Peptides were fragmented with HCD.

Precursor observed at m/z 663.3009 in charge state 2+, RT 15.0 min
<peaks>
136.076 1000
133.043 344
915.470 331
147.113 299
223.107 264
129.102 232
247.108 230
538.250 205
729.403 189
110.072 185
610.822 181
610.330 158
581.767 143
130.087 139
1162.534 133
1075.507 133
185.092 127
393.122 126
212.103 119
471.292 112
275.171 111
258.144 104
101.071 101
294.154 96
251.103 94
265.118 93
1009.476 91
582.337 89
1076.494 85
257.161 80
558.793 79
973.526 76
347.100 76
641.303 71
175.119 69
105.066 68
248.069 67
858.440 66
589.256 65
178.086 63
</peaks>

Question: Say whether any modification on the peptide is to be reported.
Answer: Yes, report carbamidomethylation on C3.

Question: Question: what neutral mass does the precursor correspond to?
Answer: Taking the proton mass 1.00728 off the m/z and then multiplying by 2 gives 1324.587 Da.

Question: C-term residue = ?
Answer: Lysine, K.

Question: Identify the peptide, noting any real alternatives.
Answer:
#1 YSC(cam)GEFGHIQK (0.99)

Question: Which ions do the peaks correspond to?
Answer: y1 (147.113), y2 (275.171), y5 (582.337), y6 (729.403), y7 (858.440), y8 (915.470), y9 (1075.507), y9++ (538.250), y10 (1162.534), y10++ (581.767), b2 (251.103), y1-H2O (129.102), y1-NH3 (130.087), y2-H2O (257.161), y2-NH3 (258.144), b3-H2O (393.122), a2 (223.107), int SC(cam) (248.069), int C(cam)GE (347.100), immonium Q (101.071), immonium H (110.072), immonium C(cam) (133.043), immonium Y (136.076)